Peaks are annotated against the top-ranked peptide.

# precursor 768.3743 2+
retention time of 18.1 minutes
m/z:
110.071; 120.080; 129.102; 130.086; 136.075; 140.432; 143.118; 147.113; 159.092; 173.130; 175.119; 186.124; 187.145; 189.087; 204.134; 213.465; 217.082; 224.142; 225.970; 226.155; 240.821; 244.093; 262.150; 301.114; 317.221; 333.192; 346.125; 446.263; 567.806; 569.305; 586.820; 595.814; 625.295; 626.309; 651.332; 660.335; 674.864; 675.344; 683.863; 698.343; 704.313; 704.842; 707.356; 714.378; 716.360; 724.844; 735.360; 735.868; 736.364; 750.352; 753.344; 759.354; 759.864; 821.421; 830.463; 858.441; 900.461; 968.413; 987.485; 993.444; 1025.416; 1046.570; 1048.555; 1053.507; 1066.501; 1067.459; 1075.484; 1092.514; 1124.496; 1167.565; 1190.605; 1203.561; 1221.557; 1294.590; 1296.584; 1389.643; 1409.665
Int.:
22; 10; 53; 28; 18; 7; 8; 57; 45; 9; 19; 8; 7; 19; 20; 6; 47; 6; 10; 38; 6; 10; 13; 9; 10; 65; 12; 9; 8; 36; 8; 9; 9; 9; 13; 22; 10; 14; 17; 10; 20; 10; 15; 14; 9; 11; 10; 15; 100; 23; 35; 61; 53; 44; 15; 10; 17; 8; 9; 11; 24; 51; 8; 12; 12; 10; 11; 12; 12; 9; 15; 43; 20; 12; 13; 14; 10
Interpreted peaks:
147.113: y1 +K
333.192: y2 +W
625.295: y4 +YE
821.421: y6 +PV
1046.570: y8 +PK
595.814: y10^2 +GS
660.335: y11^2 +E
217.082: b2 +SE
346.125: b3 +E
1203.561: b11
1389.643: b12 +W
129.102: y1-H2O
130.086: y1-NH3
651.332: y11-H2O^2
189.087: a2
759.864: p-NH3^2
226.155: PK internal
714.378: PKPVYE internal
136.075: imm. Y
159.092: imm. W
Likeliest peptide: SEEGSPKPVYEWK
Estimated confidence: confident, 99%
Elemental formula: C70H102N16O23; Error: +2.4 ppm; Cleavages seen: 7 of 12; Precursor neutral mass: 1534.734 Da

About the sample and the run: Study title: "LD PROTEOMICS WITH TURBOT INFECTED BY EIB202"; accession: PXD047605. The sample material stems from Scophthalmus maximus. Experimental condition: material: liver lipid droplets; time: 48 hours post-injection; treatment: PBS injection (control). Digestion: trypsin. MS instrument: Q Exactive HF | fragmentation: HCD.